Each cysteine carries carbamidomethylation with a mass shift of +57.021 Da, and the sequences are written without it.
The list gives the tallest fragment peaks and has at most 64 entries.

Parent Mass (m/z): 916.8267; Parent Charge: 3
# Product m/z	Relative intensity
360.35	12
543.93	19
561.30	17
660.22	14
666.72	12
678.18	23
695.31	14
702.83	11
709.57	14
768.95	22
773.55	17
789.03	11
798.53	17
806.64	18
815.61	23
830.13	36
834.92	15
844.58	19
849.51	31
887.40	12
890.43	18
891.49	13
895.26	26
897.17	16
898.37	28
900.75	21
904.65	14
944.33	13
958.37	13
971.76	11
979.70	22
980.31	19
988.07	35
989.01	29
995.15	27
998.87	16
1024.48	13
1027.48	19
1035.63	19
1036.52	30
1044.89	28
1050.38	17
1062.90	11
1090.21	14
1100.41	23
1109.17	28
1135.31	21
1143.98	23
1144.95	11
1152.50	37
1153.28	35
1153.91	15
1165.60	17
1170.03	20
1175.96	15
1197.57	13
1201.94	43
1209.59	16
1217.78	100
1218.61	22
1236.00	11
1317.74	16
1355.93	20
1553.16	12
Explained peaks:
979.70,y8+
895.26,y16++
988.07,y18++
1044.89,y19++
1109.17,y20++
1152.50,y21++
768.95,y21+++
1201.94,y22++
660.22,b7+
773.55,b8+
1197.57,b12+
849.51,b17++
998.87,b20++
1062.90,b21++
830.13,b24+++
844.58,y15++ or b9+
Sequence: AGDTVSEIADTHKTTVAAVQKLNHLK as its M+1 isotope
Estimated confidence: very likely, 90%
Mods: none
Monoisotopic mass: 2746.4614 Da
Intensity explained: 30%
Bond coverage: 12 of 25
Source protein: Extracellular transglycosylase, with LysM peptidoglycan binding domain (lp_2847, F9URU9)
Residues: 33-58
Protein's organism: Lactiplantibacillus plantarum
Observed mass: 2747.458 Da (M+1 peak)
Residues the ladder does not order: A1-T4, A9-D10, T11-H12, K13-A17, V19-Q20, L22-H24, L25-K26

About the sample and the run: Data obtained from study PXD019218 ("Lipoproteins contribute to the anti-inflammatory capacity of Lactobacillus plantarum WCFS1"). The origin of the sample is Lactiplantibacillus plantarum WCFS1. Sample details: strain: WCFS1; material: culture supernatant proteins; medium: chemically defined medium; extract: TCA precipitation, SDS-PAGE gel slices; genotype: wild type; fraction: gel slice 1. Digestion of the proteins employed trypsin. Tandem mass spectra were obtained on LTQ Orbitrap by means of CID fragmentation. Fragments were measured at unit resolution, so match them within 0.5 m/z.